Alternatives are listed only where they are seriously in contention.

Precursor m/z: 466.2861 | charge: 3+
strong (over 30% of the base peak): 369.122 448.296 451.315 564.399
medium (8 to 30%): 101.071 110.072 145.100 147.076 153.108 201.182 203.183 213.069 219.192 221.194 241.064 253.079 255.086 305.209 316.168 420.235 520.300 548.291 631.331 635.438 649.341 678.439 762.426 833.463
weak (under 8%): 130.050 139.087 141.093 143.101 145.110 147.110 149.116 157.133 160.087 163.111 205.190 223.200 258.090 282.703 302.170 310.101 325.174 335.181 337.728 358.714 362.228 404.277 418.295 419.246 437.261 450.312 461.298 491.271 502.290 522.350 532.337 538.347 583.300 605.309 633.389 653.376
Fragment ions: 101.07 imm Q | 282.70 y2^2+ | 305.21 whole tag | 420.24 b1 | 451.32 y1 | 520.30 a2 | 548.29 b2 | 564.40 y2 | 631.33 b3-18 | 635.44 y3 | 649.34 b3 | 762.43 b4 | 833.46 b5
Proposed peptides:
1. [+304.2054]-DQTLALK[+304.2054] (90%)
Modified residues: an iTRAQ 8-plex tag on the N-terminus and an iTRAQ 8-plex tag on K7
Mass error: -13.0 ppm
Intensity explained: 38%
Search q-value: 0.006

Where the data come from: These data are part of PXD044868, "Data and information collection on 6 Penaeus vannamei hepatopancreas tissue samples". This sample is of Penaeus vannamei origin. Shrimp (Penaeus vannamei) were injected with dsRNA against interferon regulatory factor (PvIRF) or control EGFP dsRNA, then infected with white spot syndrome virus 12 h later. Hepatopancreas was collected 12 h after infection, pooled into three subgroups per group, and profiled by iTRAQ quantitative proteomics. Sample conditions: material: hepatopancreas; treatment: white spot syndrome virus infection; time: 12 h post infection. The digestion used trypsin. Data were collected on Q Exactive HF.